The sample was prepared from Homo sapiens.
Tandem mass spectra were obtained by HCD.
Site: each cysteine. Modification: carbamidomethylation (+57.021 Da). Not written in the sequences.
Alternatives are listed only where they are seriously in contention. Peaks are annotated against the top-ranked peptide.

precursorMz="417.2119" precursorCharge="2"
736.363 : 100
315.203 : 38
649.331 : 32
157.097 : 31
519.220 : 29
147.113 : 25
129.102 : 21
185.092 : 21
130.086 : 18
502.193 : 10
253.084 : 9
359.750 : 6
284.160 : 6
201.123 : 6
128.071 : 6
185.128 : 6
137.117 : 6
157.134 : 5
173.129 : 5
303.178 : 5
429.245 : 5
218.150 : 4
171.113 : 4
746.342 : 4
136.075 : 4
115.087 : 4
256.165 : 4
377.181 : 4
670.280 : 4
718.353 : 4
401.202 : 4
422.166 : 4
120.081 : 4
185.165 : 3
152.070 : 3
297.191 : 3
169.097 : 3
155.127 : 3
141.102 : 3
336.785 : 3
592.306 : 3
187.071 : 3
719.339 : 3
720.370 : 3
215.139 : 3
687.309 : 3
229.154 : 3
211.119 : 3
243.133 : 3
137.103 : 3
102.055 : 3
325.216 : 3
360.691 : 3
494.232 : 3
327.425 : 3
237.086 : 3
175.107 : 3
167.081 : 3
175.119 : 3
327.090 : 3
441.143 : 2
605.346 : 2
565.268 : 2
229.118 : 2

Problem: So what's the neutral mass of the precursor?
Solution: A neutral mass of 832.409 Da follows from (m/z − 1.00728) × 2.

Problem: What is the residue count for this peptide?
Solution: Its length is 8 residues.

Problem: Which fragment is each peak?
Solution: 147.113 [y1+ +K], 218.150 [y2+ +A], 315.203 [y3+ +P], 429.245 [y4+ +N], 592.306 [y5+ +Y], 649.331 [y6+ +G], 736.363 [y7+ +S], 185.092 [b2+ +PS], 519.220 [b5+ +GYN], 687.309 [b7+ +PA], 129.102 [y1-H2O+], 130.086 [y1-NH3+], 201.123 [y2-NH3+], 297.191 [y3-H2O+], 718.353 [y7-H2O+], 719.339 [y7-NH3+], 167.081 [b2-H2O+], 502.193 [b5-NH3+], 670.280 [b7-NH3+], 157.097 [a2+], 141.102 [internal PA-CO], 169.097 [internal PA], 422.166 [internal SGYN], 136.075 [Y immonium]

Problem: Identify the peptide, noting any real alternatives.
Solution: PSGYNPAK
Est. probability: 99%

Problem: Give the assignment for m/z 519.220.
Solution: That's b5+ at m/z 519.220, in other words the first 5 residues (PSGYN), charge 1+.

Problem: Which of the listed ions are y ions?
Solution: y1, y2, y3, y4, y5, y6 and y7.

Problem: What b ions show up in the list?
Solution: b2, b5 and b7.